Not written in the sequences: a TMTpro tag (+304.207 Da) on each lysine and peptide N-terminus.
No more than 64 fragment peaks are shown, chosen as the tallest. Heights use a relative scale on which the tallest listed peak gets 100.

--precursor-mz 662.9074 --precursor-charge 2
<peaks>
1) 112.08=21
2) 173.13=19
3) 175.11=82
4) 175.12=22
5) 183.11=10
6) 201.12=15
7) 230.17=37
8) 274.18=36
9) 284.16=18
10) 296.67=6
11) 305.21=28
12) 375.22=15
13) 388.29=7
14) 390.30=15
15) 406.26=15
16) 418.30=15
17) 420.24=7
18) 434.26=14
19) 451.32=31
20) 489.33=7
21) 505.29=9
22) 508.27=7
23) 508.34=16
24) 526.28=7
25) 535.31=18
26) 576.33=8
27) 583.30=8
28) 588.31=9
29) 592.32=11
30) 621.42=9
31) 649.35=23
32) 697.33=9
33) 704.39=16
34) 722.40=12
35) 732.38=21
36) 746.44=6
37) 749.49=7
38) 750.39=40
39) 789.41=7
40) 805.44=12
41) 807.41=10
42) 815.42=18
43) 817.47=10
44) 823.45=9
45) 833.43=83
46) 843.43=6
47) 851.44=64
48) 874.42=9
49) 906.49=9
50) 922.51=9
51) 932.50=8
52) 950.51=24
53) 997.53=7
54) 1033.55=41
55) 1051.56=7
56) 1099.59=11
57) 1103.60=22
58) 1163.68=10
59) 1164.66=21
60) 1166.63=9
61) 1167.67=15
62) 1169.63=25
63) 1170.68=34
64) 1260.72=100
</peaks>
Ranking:
  EAAQLGK (90%)
PTMs: only the fixed ones
Chemical formula: C46[13C]14H103N11[15N]4O17
Precursor error: -0.4 ppm
Intensity explained: 13%
Backbone bonds with an ion: 6 of 6
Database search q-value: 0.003
Protein: Thioredoxin reductase 2, mitochondrial (Txnrd2, Q9JLT4)
Taxon: Mus musculus
Stretches of unproven order: none
Assignments:
m/z 305.21: whole tag
m/z 406.26: a1
m/z 434.26: b1
m/z 451.32: y1
m/z 505.29: b2
m/z 508.34: y2
m/z 576.33: b3
m/z 621.42: y3
m/z 704.39: b4
m/z 749.49: y4
m/z 817.47: b5

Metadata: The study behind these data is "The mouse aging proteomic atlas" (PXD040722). Species of origin: Mus musculus. Conditions of this sample: strain: C57BL/6J; genotype: wild type; mixed in run: ages 6, 15, 24 and 30 months. Cleaved with trypsin. Measured on Orbitrap Fusion Lumos.